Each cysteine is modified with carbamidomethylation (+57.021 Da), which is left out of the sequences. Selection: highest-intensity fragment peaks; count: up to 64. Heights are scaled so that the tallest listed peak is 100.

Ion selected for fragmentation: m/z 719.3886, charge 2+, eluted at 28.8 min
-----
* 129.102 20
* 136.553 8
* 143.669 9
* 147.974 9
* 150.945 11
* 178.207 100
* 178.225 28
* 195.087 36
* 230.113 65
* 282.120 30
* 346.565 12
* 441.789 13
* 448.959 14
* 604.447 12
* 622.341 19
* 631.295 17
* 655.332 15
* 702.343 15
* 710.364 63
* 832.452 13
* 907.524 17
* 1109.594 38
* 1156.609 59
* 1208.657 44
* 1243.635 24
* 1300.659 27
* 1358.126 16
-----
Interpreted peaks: 129.102 [y1-18], 230.113 [b2], 907.524 [y7], 1109.594 [y9], 1208.657 [y10]
Peptide candidates:
1. TQVSDAKRYIEK - 90%
Calculated monoisotopic mass: 1436.7623 Da
Intensity explained: 25%
Bonds covered: 3 of 11
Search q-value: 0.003
Neutral mass: 1436.763 Da
Residues the ladder does not order: T1-Q2, S4-D5, A6-K12

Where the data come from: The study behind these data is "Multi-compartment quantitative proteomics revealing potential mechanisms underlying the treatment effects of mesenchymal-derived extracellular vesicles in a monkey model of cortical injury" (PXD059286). Source organism: Macaca mulatta. Protease used: trypsin. The fragmentation method was HCD, and the measurements were made on Orbitrap Fusion Lumos.